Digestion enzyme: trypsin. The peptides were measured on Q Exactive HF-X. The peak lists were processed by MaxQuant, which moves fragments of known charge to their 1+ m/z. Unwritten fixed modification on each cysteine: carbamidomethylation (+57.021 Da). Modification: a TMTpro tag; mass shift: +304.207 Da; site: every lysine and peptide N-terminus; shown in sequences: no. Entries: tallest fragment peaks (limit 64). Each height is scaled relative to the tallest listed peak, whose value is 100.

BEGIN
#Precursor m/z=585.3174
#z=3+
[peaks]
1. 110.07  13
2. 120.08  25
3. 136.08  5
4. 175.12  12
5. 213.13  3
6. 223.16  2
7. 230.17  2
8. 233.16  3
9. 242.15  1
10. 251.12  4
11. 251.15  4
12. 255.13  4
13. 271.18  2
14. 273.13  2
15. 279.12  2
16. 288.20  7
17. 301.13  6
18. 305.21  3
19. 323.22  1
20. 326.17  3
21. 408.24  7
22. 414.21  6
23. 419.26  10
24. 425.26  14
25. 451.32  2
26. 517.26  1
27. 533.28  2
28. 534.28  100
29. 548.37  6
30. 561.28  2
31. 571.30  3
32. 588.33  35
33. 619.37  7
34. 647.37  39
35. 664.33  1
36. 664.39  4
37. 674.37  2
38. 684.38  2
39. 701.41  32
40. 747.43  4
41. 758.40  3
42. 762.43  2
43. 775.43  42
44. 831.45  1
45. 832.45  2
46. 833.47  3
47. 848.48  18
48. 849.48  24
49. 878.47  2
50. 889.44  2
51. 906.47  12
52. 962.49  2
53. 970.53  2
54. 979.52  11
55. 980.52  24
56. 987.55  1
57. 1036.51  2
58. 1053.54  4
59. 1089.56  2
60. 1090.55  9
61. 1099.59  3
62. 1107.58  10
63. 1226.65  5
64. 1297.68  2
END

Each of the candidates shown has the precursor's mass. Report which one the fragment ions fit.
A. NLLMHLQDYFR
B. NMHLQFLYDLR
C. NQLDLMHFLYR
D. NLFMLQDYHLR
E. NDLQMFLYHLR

The answer is E.

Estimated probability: 99%
Peak assignments: 110.07 (Imm-H) | 120.08 (Imm-F) | 136.08 (Imm-Y) | 175.12 (y1+) | 213.13 (y3++) | 223.16 (internal HL-CO) | 242.15 (internal LQ) | 251.12 (internal MF-CO) | 251.15 (internal HL) | 271.18 (y2-NH3+) | 273.13 (internal YH-CO) | 279.12 (internal MF) | 288.20 (y2+) | 301.13 (internal YH) | 305.21 (cleaved tag) | 408.24 (y3-NH3+) | 414.21 (internal LYH) | 419.26 (b1+) | 425.26 (y3+) | 517.26 (b2-NH3+) | 534.28 (b2+) | 561.28 (internal FLYH) | 571.30 (y4-NH3+) | 588.33 (y4+) | 619.37 (a3+) | 647.37 (b3+) | 684.38 (y5-NH3+) | 701.41 (y5+) | 747.43 (a4+) | 758.40 (b4-NH3+) | 775.43 (b4+) | 831.45 (y6-NH3+) | 848.48 (y6+) | 878.47 (a5+) | 889.44 (b5-NH3+) | 906.47 (b5+) | 962.49 (y7-NH3+) | 979.52 (y7+) | 1036.51 (b6-NH3+) | 1053.54 (b6+) | 1090.55 (y8-NH3+) | 1107.58 (y8+)